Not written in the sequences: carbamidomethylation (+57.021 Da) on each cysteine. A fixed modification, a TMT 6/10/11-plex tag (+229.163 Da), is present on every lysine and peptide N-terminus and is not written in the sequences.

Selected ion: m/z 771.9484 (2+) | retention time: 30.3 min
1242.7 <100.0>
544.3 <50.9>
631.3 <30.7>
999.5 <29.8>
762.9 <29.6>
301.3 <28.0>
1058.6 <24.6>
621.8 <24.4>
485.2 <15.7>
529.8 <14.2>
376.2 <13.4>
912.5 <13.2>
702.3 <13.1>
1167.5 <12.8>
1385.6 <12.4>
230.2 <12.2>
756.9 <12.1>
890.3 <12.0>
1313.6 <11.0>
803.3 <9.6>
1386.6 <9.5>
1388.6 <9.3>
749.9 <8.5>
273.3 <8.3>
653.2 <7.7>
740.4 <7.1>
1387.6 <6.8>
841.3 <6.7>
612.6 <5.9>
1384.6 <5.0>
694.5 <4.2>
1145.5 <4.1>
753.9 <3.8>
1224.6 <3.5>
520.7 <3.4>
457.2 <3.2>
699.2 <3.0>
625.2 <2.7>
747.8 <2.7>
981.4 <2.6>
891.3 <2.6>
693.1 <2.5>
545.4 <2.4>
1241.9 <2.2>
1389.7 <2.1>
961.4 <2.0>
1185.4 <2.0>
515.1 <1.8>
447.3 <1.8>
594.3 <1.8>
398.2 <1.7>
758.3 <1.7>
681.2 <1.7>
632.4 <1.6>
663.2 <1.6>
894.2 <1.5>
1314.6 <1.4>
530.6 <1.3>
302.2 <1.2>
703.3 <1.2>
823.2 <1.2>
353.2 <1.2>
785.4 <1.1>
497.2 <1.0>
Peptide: APSPASTASPAK
Certainty: very high
Competing matches: none
Mods: only the fixed ones
Elemental formula: C62[13C]8H117N15[15N]2O21
Theoretical neutral mass: 1541.8819 Da
Precursor mass error: +0.2 ppm
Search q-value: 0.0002
Cleavage: one end was not made by the enzyme
Peak assignments: 1242.7 y11; 544.3 y3; 631.3 y4; 999.5 b9; 762.9 parent-18(2+); 301.3 b1; 1058.6 y9; 621.8 y11(2+); 485.2 b3; 529.8 y9(2+); 376.2 y1; 912.5 b8; 702.3 y5; 1167.5 b11; 890.3 y7; 803.3 y6; 273.3 a1; 653.2 b5; 740.4 b6; 841.3 b7; 1145.5 y10; 1224.6 y11-18; 457.2 a3; 625.2 a5; 981.4 b9-18; 891.3 y7 iso1; 545.4 y3 iso1; 961.4 y8; 447.3 y2; 632.4 y4 iso1; 703.3 y5 iso1

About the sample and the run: The sample was taken from Mus musculus. Cleaved with trypsin. The method of fragmentation was CID. Expect fragment mass errors of up to 0.5 m/z.